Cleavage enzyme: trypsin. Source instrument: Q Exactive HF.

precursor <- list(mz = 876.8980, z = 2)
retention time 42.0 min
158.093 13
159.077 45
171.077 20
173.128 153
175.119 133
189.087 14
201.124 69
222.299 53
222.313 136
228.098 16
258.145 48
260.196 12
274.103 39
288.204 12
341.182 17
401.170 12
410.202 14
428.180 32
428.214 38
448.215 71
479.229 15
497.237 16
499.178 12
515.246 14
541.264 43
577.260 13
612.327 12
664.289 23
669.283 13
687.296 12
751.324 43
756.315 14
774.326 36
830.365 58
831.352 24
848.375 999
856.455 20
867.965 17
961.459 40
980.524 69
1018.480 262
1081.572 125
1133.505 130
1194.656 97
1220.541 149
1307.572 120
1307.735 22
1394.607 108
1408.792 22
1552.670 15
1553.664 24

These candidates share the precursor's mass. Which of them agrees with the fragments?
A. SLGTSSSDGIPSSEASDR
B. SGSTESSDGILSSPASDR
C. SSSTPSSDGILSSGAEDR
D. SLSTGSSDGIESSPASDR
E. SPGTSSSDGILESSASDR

It is A, SLGTSSSDGIPSSEASDR.

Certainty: 99%
What each peak is: 848.375 -> y8; 1018.480 -> y10; 173.128 -> a2; 1220.541 -> y12; 175.119 -> y1; 1133.505 -> y11; 1307.572 -> y13; 1394.607 -> y14; 448.215 -> y4; 201.124 -> b2; 830.365 -> y8-18; 258.145 -> b3; 159.077 -> int. GT; 751.324 -> y7; 961.459 -> y9; 274.103 -> int. ASD; 428.214 -> b5-18; 774.326 -> b9-18; 831.352 -> y8-17; 1553.664 -> y16 iso1; 664.289 -> y6; 171.077 -> int. TS-18; 341.182 -> b4-18; 1552.670 -> y16; 189.087 -> int. TS; 515.246 -> b6-18; 577.260 -> y5; 158.093 -> y1-17; 401.170 -> int. PSSE